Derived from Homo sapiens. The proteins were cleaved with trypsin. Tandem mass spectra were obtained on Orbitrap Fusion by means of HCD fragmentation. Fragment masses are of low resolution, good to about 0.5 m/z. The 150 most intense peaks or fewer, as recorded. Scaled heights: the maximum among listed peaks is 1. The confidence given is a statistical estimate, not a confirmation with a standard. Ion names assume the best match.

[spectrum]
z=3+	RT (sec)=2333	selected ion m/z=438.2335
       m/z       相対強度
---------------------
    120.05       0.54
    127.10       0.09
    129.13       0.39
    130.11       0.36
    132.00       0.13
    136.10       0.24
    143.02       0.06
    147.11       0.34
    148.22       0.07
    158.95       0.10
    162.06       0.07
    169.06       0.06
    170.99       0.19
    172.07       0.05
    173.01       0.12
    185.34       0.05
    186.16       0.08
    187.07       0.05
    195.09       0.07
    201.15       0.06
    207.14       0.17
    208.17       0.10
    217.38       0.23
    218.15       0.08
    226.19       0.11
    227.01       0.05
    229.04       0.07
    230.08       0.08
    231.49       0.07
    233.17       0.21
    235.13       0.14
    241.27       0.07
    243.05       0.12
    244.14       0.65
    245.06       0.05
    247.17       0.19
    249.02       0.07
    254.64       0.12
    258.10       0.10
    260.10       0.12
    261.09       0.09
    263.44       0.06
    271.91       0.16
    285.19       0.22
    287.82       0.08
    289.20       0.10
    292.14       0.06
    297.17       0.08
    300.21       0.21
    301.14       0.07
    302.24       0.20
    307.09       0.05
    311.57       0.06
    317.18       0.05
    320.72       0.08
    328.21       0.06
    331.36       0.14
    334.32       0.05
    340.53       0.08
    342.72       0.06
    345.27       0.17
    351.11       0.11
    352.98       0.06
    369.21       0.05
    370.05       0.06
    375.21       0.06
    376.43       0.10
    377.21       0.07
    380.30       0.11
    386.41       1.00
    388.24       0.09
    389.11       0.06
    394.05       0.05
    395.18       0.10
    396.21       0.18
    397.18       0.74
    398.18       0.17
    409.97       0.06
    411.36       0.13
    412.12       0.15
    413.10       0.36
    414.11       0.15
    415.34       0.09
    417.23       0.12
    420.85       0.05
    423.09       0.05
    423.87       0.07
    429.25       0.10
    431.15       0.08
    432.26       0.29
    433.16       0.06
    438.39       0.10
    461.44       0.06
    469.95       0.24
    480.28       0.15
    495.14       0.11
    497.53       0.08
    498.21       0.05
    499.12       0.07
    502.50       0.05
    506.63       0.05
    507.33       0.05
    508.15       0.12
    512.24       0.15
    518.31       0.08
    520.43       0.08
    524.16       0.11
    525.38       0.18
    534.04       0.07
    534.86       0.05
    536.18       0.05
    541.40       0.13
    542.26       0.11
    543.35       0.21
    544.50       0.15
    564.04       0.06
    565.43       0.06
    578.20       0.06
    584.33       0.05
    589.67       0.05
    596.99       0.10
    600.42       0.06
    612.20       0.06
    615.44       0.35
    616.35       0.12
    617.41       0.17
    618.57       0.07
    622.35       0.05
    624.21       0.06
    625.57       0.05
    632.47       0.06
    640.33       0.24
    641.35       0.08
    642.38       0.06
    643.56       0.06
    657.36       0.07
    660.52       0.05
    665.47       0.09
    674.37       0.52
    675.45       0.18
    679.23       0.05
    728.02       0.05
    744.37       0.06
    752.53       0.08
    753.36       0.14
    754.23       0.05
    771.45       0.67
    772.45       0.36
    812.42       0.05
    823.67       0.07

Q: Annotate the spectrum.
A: 386.41 is y8²⁺ | 771.45 is y8 | 674.37 is y7 | 129.13 is y1-H2O | 413.10 is b4 | 772.45 is y8+i | 147.11 is y1 | 432.26 is y4 | 285.19 is b3 | 543.35 is y5-NH3 | 396.21 is b4-NH3 | 675.45 is y7+i | 617.41 is y6 | 753.36 is b8 | 331.36 is y3 | 260.10 is y2 | 395.18 is b4-H2O | 618.57 is y6+i | 433.16 is y4+i | 754.23 is b8+i

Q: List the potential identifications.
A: LGNQEPGGQTALK, very strong